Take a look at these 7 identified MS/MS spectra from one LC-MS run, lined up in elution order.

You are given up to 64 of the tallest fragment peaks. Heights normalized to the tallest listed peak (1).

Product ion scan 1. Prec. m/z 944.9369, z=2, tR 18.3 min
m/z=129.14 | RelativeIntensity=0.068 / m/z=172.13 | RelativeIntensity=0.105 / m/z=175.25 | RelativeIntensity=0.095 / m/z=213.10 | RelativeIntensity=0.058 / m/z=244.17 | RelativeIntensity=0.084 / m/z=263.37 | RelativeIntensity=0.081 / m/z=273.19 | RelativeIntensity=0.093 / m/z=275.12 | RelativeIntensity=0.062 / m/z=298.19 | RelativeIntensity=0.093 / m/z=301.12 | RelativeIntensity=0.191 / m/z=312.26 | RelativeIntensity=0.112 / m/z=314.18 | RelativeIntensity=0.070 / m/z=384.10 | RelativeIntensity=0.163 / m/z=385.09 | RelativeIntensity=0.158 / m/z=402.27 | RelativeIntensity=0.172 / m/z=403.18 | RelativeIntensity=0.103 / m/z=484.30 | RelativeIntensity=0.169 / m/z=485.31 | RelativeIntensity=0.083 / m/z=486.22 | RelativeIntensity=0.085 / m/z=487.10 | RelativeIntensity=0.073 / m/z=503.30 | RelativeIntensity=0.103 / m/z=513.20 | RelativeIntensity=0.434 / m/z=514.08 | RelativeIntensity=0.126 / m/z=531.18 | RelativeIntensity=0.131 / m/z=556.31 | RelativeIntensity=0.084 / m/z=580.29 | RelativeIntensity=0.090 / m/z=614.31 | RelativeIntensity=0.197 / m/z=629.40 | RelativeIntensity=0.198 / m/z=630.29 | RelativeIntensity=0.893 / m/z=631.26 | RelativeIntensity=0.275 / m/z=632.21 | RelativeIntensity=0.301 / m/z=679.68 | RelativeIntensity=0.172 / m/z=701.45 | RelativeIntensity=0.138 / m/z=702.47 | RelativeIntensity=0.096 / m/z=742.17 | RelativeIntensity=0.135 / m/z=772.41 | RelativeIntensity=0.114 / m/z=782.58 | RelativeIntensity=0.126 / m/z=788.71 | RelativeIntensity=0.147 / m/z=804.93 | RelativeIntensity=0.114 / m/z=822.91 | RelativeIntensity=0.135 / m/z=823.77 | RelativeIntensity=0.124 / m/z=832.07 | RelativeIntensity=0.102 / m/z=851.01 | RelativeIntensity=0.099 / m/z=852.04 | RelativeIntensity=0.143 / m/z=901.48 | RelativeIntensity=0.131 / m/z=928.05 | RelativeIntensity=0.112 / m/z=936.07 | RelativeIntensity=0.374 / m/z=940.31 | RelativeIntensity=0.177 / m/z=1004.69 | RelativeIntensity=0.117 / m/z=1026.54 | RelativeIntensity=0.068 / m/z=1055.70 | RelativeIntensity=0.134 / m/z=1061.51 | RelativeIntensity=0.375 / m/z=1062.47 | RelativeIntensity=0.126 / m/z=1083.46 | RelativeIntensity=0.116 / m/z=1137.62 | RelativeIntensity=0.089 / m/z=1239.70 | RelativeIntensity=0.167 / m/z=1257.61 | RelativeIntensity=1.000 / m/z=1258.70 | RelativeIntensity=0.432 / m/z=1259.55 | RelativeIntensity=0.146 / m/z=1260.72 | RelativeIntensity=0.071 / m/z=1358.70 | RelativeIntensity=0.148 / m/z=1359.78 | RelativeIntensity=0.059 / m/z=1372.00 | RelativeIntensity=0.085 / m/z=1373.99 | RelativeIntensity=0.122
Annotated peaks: y2+ +KK at 275.12 | y7+ at 630.29 | y8+ +A at 701.45 | y9+ +A at 772.41 | y10+ +E at 901.48 | y12+ +GC at 1061.51 | y14+ +PV at 1257.61 | y14++ at 629.40 | y15+ +T at 1358.70 | y19++ at 852.04 | b3+ +[+42.0106]-SGG at 244.17 | b4+ +G at 301.12 | b6+ +TE at 531.18 | b7+ +T at 632.21 | y1-H2O+ at 129.14 | b5-H2O+ at 384.10 | b6-H2O+ at 513.20 | b7-H2O+ at 614.31 | a4+ at 273.19 | b5+ or y4-NH3+ at 402.27 | p-H2O++ at 936.07 | b6-H2O+ isotope at 514.08 | y7+ isotope at 631.26 | y12+ isotope at 1062.47 | y14+ isotope at 1258.70 | y15+ isotope at 1359.78
Shortlist:
1. [+42.0106]-SGGGTETPVGCEAAPGGGSKK - fairly confident, 90%

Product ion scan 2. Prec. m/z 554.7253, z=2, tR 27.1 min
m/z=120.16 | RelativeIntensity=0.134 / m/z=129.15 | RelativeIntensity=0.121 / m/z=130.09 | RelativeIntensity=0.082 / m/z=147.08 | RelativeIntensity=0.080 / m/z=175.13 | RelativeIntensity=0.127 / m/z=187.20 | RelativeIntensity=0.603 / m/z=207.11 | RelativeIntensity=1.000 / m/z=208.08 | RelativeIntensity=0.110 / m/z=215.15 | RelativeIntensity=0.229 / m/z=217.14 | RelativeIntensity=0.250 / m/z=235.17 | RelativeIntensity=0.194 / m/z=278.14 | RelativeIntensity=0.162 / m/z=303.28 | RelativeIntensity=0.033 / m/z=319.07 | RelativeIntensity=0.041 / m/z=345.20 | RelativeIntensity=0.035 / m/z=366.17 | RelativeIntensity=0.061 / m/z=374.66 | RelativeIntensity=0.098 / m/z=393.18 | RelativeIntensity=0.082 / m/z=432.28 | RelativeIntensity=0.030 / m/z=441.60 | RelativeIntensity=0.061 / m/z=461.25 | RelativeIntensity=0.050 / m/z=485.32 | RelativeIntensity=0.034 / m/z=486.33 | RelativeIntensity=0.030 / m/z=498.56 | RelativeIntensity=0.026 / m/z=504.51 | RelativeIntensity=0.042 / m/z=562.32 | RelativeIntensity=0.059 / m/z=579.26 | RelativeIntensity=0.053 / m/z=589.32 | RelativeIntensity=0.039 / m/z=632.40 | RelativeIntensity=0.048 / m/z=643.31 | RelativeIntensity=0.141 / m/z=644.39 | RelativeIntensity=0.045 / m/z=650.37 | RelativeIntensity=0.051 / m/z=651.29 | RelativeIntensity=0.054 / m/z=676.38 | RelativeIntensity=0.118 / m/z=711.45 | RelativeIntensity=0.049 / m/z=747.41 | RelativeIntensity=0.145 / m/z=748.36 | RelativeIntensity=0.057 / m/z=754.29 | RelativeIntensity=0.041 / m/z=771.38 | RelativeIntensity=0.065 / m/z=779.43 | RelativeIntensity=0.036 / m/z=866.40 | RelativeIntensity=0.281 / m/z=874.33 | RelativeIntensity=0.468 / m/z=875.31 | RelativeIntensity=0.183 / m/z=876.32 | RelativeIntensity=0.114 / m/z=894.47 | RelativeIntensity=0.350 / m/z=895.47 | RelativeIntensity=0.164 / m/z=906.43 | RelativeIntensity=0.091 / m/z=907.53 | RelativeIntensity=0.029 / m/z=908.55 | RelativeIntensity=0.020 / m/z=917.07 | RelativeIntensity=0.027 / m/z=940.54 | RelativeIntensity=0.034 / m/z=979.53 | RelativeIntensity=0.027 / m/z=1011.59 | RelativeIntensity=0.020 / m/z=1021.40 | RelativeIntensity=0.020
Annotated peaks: y1+ +K at 147.08 | y2+ +M at 278.14 | y3+ +D at 393.18 | y5+ +SY at 643.31 | y6+ +Q at 771.38 | y7+ +C at 874.33 | y8+ +F at 1021.40 | b2+ +SF at 235.17 | y1-H2O+ at 129.15 | y6-NH3+ at 754.29 | b2-H2O+ at 217.14 | a2+ at 207.11 | imm F at 120.16 | y5+ isotope at 644.39 | y7+ isotope at 875.31
Shortlist:
1. SFCQSYDMK - fairly confident, 90%

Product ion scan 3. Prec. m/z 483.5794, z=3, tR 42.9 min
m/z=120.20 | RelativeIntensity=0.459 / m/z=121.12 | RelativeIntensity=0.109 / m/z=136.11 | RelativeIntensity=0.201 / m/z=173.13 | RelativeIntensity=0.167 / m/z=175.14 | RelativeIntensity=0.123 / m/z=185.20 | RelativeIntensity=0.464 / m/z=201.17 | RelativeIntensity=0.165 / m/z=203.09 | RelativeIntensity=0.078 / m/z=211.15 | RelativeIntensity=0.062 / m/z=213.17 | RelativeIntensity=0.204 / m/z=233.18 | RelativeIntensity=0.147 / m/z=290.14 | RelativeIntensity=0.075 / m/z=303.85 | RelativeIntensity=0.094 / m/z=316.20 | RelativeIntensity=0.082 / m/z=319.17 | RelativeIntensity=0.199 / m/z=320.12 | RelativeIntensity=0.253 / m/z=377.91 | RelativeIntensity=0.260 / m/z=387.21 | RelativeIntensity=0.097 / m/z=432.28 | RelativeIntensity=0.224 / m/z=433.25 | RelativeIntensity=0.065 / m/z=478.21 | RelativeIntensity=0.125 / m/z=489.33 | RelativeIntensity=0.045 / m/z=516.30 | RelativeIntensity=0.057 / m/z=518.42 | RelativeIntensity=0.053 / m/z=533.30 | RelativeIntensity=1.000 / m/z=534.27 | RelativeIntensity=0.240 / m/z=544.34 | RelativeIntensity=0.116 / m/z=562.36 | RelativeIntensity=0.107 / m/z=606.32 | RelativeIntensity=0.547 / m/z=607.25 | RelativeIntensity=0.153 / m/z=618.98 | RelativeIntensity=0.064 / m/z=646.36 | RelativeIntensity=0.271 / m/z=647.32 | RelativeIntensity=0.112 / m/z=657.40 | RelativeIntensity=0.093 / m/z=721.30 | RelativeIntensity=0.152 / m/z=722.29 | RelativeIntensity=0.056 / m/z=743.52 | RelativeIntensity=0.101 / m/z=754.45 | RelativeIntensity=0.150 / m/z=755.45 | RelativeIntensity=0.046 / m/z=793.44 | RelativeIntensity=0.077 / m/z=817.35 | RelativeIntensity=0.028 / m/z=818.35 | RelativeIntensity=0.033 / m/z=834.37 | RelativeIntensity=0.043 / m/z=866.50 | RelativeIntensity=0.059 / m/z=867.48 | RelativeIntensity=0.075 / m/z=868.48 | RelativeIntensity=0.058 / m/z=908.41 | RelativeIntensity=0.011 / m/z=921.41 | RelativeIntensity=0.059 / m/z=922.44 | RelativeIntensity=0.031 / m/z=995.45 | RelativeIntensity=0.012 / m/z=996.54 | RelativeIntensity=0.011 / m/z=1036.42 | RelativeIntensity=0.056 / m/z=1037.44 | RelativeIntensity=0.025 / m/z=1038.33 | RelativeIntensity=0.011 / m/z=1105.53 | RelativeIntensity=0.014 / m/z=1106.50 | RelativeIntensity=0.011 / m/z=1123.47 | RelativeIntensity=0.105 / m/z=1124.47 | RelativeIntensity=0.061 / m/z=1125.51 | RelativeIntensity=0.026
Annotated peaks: y5+ at 606.32 | y5++ at 303.85 | y6+ +D at 721.30 | y7+ +L at 834.37 | y8+ +S at 921.41 | y9+ +D at 1036.42 | y10+ +S at 1123.47 | y10++ at 562.36 | y11++ +I at 618.98 | b2+ +VL at 213.17 | y7-NH3+ at 817.35 | a2+ at 185.20 | y5+ isotope at 607.25 | y6+ isotope at 722.29 | y9+ isotope at 1037.44 | y10+ isotope at 1124.47
Shortlist:
1. VLISDSLDPCCRK - fairly confident, 90%

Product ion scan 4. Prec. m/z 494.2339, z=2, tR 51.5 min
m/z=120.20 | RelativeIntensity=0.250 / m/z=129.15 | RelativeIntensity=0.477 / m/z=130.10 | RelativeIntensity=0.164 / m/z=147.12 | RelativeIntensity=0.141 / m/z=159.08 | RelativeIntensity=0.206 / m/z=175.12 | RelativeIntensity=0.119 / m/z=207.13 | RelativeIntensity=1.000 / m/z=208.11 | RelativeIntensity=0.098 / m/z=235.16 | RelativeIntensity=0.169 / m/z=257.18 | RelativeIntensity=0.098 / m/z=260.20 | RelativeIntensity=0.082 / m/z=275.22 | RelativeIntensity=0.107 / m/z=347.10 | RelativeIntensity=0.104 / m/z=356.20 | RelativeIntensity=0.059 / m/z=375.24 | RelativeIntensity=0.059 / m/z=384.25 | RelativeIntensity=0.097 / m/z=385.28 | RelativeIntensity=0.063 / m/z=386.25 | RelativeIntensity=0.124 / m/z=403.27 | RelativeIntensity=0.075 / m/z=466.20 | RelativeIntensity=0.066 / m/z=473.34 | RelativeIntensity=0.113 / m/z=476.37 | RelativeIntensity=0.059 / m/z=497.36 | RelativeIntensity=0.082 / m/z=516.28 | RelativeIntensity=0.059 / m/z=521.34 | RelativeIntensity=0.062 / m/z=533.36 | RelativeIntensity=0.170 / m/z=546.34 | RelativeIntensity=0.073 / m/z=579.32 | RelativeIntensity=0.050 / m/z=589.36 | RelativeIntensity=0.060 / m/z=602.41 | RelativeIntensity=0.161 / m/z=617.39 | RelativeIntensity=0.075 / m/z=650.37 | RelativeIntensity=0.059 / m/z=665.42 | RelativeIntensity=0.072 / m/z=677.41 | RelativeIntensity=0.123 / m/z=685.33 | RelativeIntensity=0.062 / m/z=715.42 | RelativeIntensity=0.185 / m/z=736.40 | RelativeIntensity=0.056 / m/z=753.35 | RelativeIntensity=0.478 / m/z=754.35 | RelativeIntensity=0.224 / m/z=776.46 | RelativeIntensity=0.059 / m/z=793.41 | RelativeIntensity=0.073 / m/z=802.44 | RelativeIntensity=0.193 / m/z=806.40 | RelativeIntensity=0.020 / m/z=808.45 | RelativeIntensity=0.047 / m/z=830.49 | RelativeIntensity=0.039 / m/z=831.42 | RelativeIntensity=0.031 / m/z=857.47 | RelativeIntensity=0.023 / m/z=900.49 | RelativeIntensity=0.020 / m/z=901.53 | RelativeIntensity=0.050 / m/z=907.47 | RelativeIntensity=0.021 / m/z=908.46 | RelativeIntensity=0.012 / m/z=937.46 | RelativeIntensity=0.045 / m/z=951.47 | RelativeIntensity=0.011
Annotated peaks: y1+ +K at 147.12 | y2+ +L at 260.20 | y4+ +NF at 521.34 | y5+ +E at 650.37 | y6+ +C at 753.35 | y7+ +F at 900.49 | b2+ +SF at 235.16 | y1-H2O+ at 129.15 | y6-NH3+ at 736.40 | a2+ at 207.13 | imm F at 120.20 | y6+ isotope at 754.35
Shortlist:
1. SFCENFLK - fairly confident, 90%

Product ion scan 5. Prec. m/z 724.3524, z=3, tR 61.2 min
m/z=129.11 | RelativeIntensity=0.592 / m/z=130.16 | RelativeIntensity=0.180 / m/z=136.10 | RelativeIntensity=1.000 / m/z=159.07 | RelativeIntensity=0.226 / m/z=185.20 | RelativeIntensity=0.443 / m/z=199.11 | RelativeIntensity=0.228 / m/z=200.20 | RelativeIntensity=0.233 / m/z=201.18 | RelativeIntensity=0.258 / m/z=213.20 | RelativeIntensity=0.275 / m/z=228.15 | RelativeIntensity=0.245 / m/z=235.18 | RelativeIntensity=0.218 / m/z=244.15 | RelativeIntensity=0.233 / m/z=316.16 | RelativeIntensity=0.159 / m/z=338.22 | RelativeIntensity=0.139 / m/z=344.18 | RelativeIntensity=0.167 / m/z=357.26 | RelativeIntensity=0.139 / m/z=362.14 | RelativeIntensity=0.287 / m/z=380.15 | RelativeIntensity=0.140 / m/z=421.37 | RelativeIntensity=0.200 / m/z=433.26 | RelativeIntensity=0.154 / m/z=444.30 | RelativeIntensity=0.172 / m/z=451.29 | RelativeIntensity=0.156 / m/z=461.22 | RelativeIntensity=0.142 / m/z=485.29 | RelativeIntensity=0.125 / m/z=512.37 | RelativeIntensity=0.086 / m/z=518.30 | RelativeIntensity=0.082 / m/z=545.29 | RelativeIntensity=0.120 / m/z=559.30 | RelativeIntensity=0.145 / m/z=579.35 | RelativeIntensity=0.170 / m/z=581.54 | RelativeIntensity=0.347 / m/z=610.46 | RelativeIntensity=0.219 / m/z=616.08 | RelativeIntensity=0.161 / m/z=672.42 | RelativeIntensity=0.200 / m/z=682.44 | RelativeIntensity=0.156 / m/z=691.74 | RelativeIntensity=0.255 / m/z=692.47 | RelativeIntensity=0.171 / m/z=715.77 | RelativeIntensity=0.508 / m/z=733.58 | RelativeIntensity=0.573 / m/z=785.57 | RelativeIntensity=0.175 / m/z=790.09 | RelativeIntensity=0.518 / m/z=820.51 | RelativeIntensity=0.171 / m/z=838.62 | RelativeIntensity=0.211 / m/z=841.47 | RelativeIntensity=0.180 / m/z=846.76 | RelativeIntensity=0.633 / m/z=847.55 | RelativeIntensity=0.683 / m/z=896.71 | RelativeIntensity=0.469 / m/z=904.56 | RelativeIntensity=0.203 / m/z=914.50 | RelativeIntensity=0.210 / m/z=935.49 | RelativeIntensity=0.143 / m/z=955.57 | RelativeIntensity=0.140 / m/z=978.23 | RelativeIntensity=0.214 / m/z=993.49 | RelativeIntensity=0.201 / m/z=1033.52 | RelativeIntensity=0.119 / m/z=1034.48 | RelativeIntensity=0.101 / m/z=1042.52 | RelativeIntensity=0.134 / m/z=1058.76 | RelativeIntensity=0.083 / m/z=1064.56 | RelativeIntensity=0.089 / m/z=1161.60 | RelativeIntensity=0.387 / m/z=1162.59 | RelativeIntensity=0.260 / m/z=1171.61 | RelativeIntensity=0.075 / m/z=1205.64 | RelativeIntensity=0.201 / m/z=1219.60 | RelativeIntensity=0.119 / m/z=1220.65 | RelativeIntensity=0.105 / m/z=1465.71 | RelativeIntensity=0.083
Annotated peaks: y2+ +YR at 338.22 | y3+ +I at 451.29 | y4+ +Q at 579.35 | y5+ +L at 692.47 | y6+ +K at 820.51 | y7+ +D at 935.49 | y8+ +E at 1064.56 | y9+ +P at 1161.60 | y9++ at 581.54 | y12+ +CSN at 1465.71 | y12++ at 733.58 | y13++ +L at 790.09 | y14++ +N at 846.76 | y15++ +V at 896.71 | y16++ +Y at 978.23 | b3+ +ESY at 380.15 | y3-H2O+ at 433.26 | b2-H2O+ at 199.11 | b3-H2O+ at 362.14 | b4-H2O+ at 461.22 | b10-H2O++ at 545.29 | imm Y at 136.10 | y9+ isotope at 1162.59
Shortlist:
1. ESYVNLCSNPEDKLQIYR - fairly confident, 90%

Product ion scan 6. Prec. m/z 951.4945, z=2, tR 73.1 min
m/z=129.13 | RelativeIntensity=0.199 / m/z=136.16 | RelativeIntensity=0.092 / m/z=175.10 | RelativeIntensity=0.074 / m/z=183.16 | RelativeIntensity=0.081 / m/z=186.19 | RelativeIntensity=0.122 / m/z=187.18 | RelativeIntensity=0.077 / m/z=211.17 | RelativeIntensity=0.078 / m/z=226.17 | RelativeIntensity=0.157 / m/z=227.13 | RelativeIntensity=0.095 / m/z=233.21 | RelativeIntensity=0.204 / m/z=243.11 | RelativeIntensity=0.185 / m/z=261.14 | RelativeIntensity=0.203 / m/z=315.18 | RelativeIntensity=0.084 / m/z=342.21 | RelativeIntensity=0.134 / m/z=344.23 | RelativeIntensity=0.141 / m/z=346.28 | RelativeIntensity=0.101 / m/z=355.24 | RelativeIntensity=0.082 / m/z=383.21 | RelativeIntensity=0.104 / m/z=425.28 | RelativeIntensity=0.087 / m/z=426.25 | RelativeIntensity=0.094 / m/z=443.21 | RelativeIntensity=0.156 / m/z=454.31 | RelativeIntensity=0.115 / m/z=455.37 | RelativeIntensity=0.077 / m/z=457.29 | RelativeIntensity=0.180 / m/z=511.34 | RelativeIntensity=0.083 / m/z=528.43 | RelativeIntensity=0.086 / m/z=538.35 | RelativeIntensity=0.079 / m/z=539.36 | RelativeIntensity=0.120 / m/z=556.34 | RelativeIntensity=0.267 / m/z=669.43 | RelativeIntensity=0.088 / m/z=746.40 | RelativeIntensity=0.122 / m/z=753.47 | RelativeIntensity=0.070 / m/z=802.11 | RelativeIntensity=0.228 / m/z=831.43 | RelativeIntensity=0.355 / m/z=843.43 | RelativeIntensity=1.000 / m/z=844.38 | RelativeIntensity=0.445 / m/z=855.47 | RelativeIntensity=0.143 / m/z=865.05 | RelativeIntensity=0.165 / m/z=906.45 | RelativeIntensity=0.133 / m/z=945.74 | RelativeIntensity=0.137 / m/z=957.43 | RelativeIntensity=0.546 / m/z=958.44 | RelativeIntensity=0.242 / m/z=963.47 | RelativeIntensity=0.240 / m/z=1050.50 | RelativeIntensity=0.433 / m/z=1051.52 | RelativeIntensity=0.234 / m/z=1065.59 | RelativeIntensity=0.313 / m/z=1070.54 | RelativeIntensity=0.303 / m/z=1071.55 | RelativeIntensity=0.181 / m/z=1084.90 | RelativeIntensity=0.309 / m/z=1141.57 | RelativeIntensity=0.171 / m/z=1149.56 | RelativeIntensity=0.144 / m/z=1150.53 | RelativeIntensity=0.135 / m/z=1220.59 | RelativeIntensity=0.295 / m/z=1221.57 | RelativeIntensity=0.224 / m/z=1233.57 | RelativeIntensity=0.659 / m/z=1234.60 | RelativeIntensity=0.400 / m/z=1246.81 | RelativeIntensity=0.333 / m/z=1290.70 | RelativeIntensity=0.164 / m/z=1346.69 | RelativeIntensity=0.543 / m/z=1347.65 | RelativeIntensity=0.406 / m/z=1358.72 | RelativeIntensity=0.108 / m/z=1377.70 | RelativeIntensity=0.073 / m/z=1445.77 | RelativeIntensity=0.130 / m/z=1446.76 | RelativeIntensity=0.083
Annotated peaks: y1+ +R at 175.10 | y6+ at 746.40 | y7+ +P at 843.43 | y8+ +N at 957.43 | y9+ +L at 1070.54 | y10+ +Y at 1233.57 | y11+ +I at 1346.69 | y12+ +V at 1445.77 | b4+ at 457.29 | b5+ +V at 556.34 | b6+ +I at 669.43 | y2-NH3+ at 261.14 | b5-H2O+ at 538.35 | b5-NH3+ at 539.36 | imm Y at 136.16 | y7+ isotope at 844.38 | y8+ isotope at 958.44 | y9+ isotope at 1071.55 | y10+ isotope at 1234.60 | y11+ isotope at 1347.65 | y12+ isotope at 1446.76
Shortlist:
1. ITNQVIYLNPPIEECR - fairly confident, 90%

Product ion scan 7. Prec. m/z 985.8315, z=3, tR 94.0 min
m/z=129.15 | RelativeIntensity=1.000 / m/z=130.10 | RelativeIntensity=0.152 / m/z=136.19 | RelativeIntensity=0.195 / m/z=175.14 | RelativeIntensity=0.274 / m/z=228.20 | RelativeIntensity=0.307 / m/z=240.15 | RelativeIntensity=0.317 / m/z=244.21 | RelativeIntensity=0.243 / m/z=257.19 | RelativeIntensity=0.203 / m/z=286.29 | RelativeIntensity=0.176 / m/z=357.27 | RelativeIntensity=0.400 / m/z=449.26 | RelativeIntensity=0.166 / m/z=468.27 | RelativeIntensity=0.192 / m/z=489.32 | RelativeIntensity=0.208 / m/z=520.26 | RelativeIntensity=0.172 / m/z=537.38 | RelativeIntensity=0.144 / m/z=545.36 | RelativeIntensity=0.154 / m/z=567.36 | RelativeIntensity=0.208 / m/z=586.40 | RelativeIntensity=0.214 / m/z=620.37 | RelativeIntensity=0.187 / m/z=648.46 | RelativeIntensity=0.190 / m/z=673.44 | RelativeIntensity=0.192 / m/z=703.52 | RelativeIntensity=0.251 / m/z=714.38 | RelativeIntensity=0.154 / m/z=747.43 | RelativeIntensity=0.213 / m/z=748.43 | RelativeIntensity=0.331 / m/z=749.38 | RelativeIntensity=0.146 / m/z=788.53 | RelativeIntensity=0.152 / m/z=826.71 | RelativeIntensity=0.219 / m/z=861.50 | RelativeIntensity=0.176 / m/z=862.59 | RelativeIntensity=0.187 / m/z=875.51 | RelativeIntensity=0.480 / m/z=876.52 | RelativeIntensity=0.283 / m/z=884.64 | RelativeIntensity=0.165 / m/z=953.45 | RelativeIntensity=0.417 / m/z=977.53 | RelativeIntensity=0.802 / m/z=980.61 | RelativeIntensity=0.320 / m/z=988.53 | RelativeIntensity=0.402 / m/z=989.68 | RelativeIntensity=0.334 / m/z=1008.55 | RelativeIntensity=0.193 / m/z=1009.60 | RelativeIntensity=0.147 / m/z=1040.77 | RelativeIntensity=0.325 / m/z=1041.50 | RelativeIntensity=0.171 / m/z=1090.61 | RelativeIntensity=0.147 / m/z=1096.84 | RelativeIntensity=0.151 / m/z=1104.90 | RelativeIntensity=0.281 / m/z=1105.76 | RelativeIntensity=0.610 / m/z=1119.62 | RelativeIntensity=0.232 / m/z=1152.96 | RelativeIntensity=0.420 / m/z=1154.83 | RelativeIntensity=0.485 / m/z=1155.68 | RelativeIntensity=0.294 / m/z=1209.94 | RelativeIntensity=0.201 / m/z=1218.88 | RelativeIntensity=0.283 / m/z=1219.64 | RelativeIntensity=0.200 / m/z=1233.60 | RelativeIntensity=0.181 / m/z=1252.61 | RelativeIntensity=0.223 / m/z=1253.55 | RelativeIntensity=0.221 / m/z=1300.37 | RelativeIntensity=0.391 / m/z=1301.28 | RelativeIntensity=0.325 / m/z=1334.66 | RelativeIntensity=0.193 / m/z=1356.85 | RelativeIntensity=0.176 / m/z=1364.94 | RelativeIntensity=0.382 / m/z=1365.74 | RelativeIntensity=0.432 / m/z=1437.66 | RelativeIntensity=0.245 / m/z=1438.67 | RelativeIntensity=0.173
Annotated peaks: y1+ +R at 175.14 | y4+ +EQL at 545.36 | y5+ +K at 673.44 | y6+ +D at 788.53 | y7+ +S at 875.51 | y8+ +L at 988.53 | y9+ +M at 1119.62 | y10+ +N at 1233.60 | y11+ +T at 1334.66 | y12+ +C at 1437.66 | y14++ +TL at 826.71 | y18++ at 1040.77 | y19++ +E at 1104.90 | y20++ +V at 1154.83 | y21++ +Q at 1218.88 | y22++ +Y at 1300.37 | y23++ +E at 1364.94 | b2+ +VK at 228.20 | b3+ +E at 357.27 | b4+ +Y at 520.26 | b5+ +Q at 648.46 | b6+ +V at 747.43 | b8+ +ET at 977.53 | b8++ at 489.32 | b9+ +I at 1090.61 | b12++ +VDT at 703.52 | b18++ at 1041.50 | a5+ at 620.37 | imm Y at 136.19 | y12+ isotope at 1438.67
Shortlist:
1. VKEYQVETIVDTLCTNMLSDKEQLR - fairly confident, 90%

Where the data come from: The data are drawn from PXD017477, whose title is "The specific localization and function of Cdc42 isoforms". Sample origin: Homo sapiens. Conditions of this sample: strain: HEK; material: cell lysate; extract: GFP-Trap immunoprecipitation, on-bead trypsin/LysC digest; time: 2 days after transfection. The enzyme used for digestion was trypsin. Mass spectrometer Orbitrap Fusion, fragmentation HCD. Fragment m/z values are accurate only to about 0.5.